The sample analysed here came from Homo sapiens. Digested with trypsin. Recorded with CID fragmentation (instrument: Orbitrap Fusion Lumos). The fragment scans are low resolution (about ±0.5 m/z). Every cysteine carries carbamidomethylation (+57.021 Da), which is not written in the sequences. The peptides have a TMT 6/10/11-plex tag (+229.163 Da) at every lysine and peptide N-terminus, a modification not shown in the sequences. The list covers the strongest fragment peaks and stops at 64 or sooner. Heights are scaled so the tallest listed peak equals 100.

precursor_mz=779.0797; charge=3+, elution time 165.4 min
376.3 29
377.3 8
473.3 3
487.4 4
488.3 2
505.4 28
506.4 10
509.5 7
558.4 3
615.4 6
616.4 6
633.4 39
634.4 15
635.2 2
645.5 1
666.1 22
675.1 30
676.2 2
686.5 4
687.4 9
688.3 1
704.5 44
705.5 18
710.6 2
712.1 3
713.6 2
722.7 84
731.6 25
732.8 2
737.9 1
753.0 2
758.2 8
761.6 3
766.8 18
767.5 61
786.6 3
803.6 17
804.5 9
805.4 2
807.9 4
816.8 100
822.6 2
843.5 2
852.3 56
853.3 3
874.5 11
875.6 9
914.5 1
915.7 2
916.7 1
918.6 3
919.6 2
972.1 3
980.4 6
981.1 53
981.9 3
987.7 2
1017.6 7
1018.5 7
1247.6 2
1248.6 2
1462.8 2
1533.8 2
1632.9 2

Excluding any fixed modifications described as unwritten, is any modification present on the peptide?
The answer is no.

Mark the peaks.
376.3 → y1
505.4 → y2
633.4 → y3
704.5 → y4
803.6 → y5
874.5 → y6
805.4 → b5
918.6 → b6
1017.6 → b7
1247.6 → b9
675.1 → b10²⁺
731.6 → b11²⁺
766.8 → b12²⁺
816.8 → b13²⁺
852.3 → b14²⁺
686.5 → y4-H2O
687.4 → y4-NH3
666.1 → b10-H2O²⁺
722.7 → b11-H2O²⁺
758.2 → b12-H2O²⁺
377.3 → y1 13C
506.4 → y2 13C
634.4 → y3 13C
688.3 → y4-NH3 13C
705.5 → y4 13C
804.5 → y5 13C
919.6 → b6 13C

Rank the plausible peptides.
#1 QEASCLVDDTLAVAQEK: confident

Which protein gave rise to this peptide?
BTB/POZ domain-containing protein KCTD20 (KCTD20, Q7Z5Y7), residues 15 to 31.

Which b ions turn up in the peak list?
b5, b6, b7, b9, b10, b11, b12, b13 and b14.